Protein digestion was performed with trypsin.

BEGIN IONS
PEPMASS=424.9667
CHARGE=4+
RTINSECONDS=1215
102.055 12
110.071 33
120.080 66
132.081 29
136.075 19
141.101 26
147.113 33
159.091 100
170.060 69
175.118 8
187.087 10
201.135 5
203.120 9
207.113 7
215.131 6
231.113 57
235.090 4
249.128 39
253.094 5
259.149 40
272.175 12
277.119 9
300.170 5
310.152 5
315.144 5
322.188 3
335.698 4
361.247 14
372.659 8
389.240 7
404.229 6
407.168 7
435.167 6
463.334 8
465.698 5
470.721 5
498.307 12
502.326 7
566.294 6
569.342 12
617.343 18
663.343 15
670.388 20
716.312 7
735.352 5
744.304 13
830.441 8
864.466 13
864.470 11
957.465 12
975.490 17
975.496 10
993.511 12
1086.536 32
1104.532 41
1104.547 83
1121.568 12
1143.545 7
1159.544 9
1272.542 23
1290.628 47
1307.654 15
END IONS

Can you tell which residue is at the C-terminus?
K, lysine.

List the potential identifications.
  EFLWQEGHTAHLTK | high

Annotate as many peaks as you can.
102.055,a1
110.071,immonium H
120.080,immonium F
147.113,y1
159.091,immonium W
272.175,int. LW-CO
277.119,b2
300.170,int. LW
310.152,int. HTA
315.144,int. WQ
322.188,int. AHL
335.698,y6++
361.247,y3
404.229,y7++
498.307,y4
569.342,y5
670.388,y6
864.470,y8
975.496,y9-H2O
993.511,y9
1104.547,y10-NH3
1121.568,y10
1290.628,y11-NH3
1307.654,y11

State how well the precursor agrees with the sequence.
Calculation gives m/z 424.9665, hence an error of +0.5 ppm.

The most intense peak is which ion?
That peak, m/z 159.091, is immonium W: the immonium ion of tryptophan.

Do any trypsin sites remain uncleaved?
No, none.

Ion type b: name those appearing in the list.
b2.